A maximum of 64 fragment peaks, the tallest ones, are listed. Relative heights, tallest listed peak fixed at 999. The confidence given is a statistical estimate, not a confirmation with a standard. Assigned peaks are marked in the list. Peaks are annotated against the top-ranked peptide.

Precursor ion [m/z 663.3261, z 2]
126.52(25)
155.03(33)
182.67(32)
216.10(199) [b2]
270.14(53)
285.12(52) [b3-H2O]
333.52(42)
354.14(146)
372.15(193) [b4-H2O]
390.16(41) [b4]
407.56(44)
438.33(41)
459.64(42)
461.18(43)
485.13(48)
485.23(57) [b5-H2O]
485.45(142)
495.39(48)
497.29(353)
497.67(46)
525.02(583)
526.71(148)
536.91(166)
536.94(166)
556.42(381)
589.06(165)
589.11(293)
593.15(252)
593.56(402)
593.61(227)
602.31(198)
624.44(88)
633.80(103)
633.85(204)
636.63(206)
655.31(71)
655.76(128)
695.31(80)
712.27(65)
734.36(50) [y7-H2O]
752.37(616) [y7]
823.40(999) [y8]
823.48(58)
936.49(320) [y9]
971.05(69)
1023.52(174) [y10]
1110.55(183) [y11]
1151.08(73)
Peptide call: TNSSIAGGGRYDK
Confidence in the match: 0.90
PTMs: none | Formula: C54H88N18O21 | Calculated monoisotopic mass: 1324.6371 Da | Precursor mass error: +0.4 ppm | Intensity explained: 35% | Cleavages seen: 5 of 12 | Protein's organism: Spironucleus salmonicida | Measured neutral mass: 1324.638 Da | Residues the ladder does not order: T1-N2, G7-K13

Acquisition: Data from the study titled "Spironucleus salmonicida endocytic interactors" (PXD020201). The sample analysed here came from Spironucleus salmonicida. Recorded for this sample: extract: native anti-HA co-immunoprecipitation eluate. The proteins had been digested by trypsin. The instrument used was Orbitrap Fusion Lumos.